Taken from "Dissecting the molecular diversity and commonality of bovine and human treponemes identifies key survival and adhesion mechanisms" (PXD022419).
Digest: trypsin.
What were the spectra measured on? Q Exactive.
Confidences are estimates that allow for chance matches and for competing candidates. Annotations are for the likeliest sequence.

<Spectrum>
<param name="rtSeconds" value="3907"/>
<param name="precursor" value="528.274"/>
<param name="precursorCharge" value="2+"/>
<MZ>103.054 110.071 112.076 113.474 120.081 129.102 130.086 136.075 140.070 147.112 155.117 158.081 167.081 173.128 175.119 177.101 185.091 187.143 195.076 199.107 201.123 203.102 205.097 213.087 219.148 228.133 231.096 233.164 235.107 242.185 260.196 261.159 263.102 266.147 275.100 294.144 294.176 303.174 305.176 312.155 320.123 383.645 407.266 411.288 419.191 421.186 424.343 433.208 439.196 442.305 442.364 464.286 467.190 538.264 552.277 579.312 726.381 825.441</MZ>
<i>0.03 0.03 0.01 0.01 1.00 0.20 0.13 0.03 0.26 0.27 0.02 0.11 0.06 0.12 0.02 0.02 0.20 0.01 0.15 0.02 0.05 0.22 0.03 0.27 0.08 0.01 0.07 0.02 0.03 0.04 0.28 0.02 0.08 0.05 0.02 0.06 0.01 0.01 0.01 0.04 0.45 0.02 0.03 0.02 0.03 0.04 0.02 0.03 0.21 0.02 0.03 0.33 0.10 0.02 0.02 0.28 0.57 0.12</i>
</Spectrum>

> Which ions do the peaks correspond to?
y1	147.112
y2	260.196
y3	407.266
y4	464.286
y5	579.312
y6	726.381
y7	825.441
b2	231.096
y1-H2O	129.102
y1-NH3	130.086
y2-H2O	242.185
b2-H2O	213.087
b3-H2O	312.155
a2	203.102
int(TV-CO)	173.128
int(GF-CO)	177.101
int(TV)	201.123
int(GF)	205.097
int(FL-CO)	233.164
int(FD-CO)	235.107
int(FL)	261.159
int(FD)	263.102
int(FDG)	320.123
int(VFDG)	419.191
int(DGFL)	433.208
int(FDGF)	467.190
imm F	120.081

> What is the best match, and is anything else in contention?
ETVFDGFLK (confident, 99%)

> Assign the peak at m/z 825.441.
m/z: 825.441 | Ion: y7 | Description: the last 7 residues (VFDGFLK), charge 1+

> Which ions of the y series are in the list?
y1, y2, y3, y4, y5, y6 and y7.

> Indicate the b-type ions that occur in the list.
b2.

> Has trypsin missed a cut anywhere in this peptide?
Zero.